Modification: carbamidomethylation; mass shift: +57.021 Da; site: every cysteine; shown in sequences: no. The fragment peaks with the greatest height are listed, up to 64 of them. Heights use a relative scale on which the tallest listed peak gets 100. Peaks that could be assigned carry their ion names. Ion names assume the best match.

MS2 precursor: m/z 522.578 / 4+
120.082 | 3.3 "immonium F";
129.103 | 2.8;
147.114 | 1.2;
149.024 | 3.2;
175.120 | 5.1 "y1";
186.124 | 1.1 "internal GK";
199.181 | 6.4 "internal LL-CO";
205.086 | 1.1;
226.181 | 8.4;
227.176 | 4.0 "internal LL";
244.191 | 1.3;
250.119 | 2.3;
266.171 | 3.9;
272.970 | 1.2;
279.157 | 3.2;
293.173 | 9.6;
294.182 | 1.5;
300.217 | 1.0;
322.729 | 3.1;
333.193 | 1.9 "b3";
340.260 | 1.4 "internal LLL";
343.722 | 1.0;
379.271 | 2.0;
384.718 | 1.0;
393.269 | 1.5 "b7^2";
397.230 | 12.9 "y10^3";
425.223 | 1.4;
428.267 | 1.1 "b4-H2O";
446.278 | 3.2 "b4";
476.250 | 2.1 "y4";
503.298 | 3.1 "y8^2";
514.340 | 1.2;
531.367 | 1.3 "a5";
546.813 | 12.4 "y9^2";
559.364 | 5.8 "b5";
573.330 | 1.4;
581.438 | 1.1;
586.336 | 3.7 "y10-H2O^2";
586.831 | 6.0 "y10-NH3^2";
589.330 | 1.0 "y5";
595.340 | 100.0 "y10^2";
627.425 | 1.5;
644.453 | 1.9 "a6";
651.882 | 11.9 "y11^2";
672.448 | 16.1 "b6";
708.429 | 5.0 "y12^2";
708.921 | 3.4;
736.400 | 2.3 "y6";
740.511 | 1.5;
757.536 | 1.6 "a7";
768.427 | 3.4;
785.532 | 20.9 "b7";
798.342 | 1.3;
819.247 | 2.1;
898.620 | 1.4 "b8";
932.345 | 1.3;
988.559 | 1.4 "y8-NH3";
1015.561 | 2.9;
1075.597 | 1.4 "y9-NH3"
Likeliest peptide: FGKLLLLLPSLRFITAER (99%)
Calculated monoisotopic mass: 2086.2667 Da
Intensity explained: 77%
Bonds covered: 12 of 17
Organism: Homo sapiens

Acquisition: Sample source (organism): Homo sapiens. Proteins were subjected to digestion with trypsin. The peptide ions were fragmented by HCD.